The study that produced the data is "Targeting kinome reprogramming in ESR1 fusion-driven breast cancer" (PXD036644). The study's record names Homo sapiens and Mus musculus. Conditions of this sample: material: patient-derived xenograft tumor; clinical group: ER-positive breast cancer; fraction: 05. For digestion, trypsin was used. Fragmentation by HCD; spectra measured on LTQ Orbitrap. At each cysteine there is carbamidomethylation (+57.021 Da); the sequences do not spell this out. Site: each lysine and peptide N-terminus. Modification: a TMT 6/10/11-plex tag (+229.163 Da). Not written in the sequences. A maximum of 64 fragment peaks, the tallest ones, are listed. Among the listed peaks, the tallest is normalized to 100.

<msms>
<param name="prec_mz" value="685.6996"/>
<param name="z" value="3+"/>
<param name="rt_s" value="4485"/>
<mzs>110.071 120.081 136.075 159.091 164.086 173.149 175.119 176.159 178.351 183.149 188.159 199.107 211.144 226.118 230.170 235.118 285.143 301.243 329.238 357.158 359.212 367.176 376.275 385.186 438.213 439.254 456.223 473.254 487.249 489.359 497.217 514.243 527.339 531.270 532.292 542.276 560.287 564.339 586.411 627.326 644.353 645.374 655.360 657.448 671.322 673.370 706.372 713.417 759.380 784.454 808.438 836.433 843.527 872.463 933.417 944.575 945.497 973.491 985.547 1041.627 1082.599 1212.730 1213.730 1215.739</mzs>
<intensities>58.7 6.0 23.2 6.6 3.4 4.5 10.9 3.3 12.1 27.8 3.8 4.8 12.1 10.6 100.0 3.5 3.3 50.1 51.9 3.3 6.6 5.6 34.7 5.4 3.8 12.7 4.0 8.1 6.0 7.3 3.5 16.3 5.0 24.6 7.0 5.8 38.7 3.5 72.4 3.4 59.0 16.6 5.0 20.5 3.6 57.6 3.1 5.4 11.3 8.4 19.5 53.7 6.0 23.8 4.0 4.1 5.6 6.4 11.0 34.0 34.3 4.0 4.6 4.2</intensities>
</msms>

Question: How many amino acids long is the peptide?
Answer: 15 residues.

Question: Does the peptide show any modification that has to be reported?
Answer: No modifications to list.

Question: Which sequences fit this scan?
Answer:
1. ENSLYHPILDIPQMR - 0.99

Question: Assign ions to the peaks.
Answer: cleaved tag at 230.17 | y5 at 644.35 | immonium H at 110.07 | b4 at 673.37 | b5 at 836.43 | b3 at 560.29 | y9 at 1082.60 | internal-PI-CO at 183.15 | y4 at 531.27 | y7 at 872.46 | immonium Y at 136.08 | a5 at 808.44 | a4 at 645.37 | y4-NH3 at 514.24 | internal-PILD at 439.25 | internal-PI at 211.14 | y6 at 759.38 | y8 at 985.55 | y1 at 175.12 | internal-PQ at 226.12 | b2 at 473.25 | a3 at 532.29 | b1 at 359.21 | b6 at 973.49 | b6++ at 487.25 | b3-H2O at 542.28 | a6 at 945.50 | b4-H2O at 655.36 | b2-NH3 at 456.22 | internal-HP at 235.12 | y5-NH3 at 627.33 | internal-PQM at 357.16 | b10++ at 706.37

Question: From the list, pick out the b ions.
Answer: b1, b2, b3, b4, b5, b6 and b10.